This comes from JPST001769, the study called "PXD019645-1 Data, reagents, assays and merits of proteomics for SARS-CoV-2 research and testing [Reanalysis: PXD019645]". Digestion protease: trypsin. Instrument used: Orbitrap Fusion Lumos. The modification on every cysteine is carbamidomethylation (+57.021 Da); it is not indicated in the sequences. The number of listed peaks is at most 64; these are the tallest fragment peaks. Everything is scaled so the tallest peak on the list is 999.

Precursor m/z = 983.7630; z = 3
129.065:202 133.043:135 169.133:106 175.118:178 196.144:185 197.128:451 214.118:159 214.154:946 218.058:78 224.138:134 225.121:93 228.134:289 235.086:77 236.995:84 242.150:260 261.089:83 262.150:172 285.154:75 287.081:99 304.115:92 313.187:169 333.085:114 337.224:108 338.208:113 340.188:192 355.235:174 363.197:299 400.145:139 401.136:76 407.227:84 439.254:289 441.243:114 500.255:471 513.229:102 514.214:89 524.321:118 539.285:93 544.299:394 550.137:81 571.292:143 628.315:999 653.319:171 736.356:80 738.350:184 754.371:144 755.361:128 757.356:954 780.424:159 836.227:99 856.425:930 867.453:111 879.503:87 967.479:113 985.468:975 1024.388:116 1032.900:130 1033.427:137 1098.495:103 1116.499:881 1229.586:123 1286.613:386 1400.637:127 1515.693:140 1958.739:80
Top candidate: QILNSDTIGCCGDDNGLMEVEGAHTSR, probability 0.99
Modified residues: only the fixed ones; Elemental formula: C116H189N37O47S3; Theoretical neutral mass: 2948.2699 Da; Matched intensity: 72%; Backbone bonds with an ion: 16 of 26; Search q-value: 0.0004; Measured neutral mass: 2948.267 Da
Matched peaks: 129.065 -> internal GA, 133.043 -> immonium C(cam), 175.118 -> y1+, 214.154 -> a2+, 218.058 -> internal GC, 224.138 -> b2-H2O+, 225.121 -> b2-NH3+, 228.134 -> internal LN, 242.150 -> b2+, 261.089 -> internal ME, 262.150 -> y2+, 285.154 -> internal NGL, 304.115 -> internal SDT, 333.085 -> internal CGD, 337.224 -> b3-H2O+, 338.208 -> b3-NH3+, 355.235 -> b3+, 363.197 -> y3+, 500.255 -> y4+, 539.285 -> b5-NH3+, 571.292 -> y5+, 628.315 -> y6+, 653.319 -> b6-H2O+, 754.371 -> b7-H2O+, 755.361 -> b7-NH3+, 757.356 -> y7+, 856.425 -> y8+, 867.453 -> b8-H2O+, 985.468 -> y9+, 1024.388 -> y19-NH3++, 1032.900 -> y19++, 1098.495 -> y10-H2O+, 1116.499 -> y10+, 1229.586 -> y11+, 1286.613 -> y12+, 1515.693 -> y14+